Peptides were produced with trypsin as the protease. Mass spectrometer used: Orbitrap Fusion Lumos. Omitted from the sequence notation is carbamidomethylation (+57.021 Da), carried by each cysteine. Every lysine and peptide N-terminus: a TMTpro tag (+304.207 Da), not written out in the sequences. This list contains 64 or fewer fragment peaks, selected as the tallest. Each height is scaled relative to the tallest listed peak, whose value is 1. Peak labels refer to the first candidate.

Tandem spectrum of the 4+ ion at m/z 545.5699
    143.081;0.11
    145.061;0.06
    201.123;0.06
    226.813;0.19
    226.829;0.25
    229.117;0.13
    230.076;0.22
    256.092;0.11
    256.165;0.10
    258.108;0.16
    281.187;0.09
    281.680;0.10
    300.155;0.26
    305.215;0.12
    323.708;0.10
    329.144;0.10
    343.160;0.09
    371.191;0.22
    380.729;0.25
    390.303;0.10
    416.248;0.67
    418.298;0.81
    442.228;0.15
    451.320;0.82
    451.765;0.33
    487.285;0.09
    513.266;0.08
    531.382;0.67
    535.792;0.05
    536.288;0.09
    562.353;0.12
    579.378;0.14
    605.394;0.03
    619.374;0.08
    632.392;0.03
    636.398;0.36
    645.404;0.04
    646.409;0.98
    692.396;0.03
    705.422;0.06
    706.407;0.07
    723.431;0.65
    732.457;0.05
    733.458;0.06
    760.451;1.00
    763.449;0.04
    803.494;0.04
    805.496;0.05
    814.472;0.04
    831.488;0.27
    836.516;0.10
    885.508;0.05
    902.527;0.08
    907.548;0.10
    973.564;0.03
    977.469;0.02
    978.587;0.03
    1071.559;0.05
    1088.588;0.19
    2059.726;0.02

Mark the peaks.
143.08 = AA internal | 145.06 = SG internal | 201.12 = IS internal | 229.12 = LD internal | 230.08 = DN internal | 256.17 = LAA internal | 258.11 = AAD internal | 281.68 = y2-NH3++ | 300.16 = ADL internal | 305.22 = intact tag | 329.14 = AAAD internal | 343.16 = LDN internal | 371.19 = AADL internal | 390.30 = a1 | 418.30 = b1 | 451.32 = y1 | 531.38 = b2 | 562.35 = y2-NH3 | 579.38 = y2 | 619.37 = y3-NH3 | 636.40 = y3 | 646.41 = b3 | 705.42 = y4-H2O | 706.41 = y4-NH3 | 723.43 = y4 | 732.46 = a4 | 760.45 = b4 | 803.49 = a5 | 831.49 = b5 | 836.52 = y5 | 902.53 = b6 | 907.55 = y6 | 973.56 = b7 | 978.59 = y7 | 1071.56 = b8-NH3 | 1088.59 = b8

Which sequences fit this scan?
LLDNAAADLAAISGQK [0.99]

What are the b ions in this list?
b1, b2, b3, b4, b5, b6, b7 and b8.

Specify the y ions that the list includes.
y1, y2, y3, y4, y5, y6 and y7.

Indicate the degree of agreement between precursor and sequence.
Error 0.0 ppm vs. calculated m/z 545.5699.